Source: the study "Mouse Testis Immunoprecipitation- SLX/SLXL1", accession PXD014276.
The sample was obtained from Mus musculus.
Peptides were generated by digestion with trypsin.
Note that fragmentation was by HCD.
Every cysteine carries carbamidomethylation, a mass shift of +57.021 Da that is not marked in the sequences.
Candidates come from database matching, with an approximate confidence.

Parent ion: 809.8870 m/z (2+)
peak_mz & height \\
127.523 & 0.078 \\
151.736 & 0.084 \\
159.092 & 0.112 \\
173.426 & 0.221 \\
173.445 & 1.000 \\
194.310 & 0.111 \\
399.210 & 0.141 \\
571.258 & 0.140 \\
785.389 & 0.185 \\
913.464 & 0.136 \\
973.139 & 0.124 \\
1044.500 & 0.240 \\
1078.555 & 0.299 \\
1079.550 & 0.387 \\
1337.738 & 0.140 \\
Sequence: WSTSLMQTLGDHSR, 90%
Calculated mass: 1617.7569 Da | Matched intensity: 17% | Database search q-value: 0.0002
Annotation: 785.389 y7, 399.210 y3, 571.258 y5, 159.092 imm(W)